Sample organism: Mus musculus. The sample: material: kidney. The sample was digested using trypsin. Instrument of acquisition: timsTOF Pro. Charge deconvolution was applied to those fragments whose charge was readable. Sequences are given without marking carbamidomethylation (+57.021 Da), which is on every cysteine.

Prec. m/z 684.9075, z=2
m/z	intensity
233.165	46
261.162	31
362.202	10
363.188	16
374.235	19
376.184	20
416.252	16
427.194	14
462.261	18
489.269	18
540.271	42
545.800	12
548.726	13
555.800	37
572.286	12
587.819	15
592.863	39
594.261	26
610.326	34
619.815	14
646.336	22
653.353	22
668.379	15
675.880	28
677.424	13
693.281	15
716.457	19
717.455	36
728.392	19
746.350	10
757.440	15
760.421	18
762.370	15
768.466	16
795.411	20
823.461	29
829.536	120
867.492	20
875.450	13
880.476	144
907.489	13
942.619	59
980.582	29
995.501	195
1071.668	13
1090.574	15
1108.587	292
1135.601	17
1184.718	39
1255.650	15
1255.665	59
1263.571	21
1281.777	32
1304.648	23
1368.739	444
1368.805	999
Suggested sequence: SPNQILK(hib)LEIK
Est. probability: 0.35
Neutral mass: 1367.800 Da
Interpreted peaks:
1368.805 → precursor
829.536 → y6
942.619 → y7
540.271 → b5
592.863 → y9++
1184.718 → y9
1281.777 → y10
980.582 → b8
653.353 → b6
867.492 → b7
716.457 → y5
427.194 → b4